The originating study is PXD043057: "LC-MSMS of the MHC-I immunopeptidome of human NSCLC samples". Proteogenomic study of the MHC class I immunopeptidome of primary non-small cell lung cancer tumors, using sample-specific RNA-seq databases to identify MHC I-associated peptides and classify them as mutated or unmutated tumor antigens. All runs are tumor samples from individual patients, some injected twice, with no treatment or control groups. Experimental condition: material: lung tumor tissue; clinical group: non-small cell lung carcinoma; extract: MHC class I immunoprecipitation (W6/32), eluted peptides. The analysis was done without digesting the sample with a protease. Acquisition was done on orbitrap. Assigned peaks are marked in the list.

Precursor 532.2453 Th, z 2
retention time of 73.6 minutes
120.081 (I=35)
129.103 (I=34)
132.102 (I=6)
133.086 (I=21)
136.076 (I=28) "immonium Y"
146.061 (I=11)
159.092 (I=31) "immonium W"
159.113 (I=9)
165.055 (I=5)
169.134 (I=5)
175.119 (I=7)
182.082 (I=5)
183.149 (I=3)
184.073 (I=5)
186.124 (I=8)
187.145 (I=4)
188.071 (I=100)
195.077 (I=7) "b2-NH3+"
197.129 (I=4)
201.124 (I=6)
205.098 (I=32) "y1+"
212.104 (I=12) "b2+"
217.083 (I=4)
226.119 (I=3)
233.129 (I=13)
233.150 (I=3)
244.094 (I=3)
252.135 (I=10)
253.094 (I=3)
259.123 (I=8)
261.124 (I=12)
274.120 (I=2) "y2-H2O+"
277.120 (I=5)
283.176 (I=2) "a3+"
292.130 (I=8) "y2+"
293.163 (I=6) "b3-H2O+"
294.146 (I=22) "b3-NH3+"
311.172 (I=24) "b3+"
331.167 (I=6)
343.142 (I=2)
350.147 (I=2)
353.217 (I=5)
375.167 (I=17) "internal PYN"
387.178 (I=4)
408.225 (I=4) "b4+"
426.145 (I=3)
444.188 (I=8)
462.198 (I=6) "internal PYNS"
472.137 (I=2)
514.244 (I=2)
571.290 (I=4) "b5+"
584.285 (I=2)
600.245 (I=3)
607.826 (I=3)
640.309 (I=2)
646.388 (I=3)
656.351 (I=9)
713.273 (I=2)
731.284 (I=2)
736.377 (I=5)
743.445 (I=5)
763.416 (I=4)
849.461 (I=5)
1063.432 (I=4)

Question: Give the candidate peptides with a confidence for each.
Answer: NPVPYNSSW [almost certain]

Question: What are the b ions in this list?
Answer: b2, b3, b4 and b5.